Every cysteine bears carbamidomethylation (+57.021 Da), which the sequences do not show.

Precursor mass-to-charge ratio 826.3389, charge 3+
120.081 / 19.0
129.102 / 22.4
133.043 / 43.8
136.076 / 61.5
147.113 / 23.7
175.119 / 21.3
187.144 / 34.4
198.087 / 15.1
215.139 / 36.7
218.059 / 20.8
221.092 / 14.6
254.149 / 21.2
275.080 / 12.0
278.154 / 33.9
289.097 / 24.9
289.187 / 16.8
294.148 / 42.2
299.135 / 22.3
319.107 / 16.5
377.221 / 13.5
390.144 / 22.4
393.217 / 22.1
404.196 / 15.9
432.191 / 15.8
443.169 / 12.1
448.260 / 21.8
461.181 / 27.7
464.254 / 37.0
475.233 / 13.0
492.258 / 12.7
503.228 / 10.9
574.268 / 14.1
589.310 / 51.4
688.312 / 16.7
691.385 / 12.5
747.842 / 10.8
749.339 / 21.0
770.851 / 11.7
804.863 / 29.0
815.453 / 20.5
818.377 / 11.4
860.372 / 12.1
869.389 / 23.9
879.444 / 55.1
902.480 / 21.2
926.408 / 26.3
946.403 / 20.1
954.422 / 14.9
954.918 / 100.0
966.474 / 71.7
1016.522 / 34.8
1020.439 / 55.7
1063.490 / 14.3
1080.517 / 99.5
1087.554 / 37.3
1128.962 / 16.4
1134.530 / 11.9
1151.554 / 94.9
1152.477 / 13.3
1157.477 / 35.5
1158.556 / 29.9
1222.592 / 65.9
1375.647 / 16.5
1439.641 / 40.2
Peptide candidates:
1) YGGCMGNQ[+0.9840]NNFENERECLQR [0.75]
2) YGGCMGN[+0.9840]QNNFENERECLQR [0.10]
3) YGGCMGNQN[+0.9840]NFENERECLQR [0.05]
These differ only in where the modification sits.
Protein: Protein AMBP (LOC127370529, A0A8P4GKL5)
Position in protein: 267-286
Fragment matches, taking the likeliest candidate:
175.119,y1
747.842,y11^2+
804.863,y12^2+
869.389,y13^2+
926.408,y14^2+
954.918,y15^2+
1020.439,y16^2+
1128.962,y18^2+
1157.477,y19^2+
221.092,b2
688.312,y5-NH3
860.372,y13-H2O^2+
946.403,y15-NH3^2+
275.080,int GGC
120.081,immonium F
133.043,immonium C(cam)
136.076,immonium Y

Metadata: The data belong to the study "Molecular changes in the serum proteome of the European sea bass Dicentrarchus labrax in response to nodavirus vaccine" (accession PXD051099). The sample material stems from Dicentrarchus labrax. The sample: material: blood serum. Peptides were generated by digestion with trypsin. Mass spectrometer used: Orbitrap Exploris 480.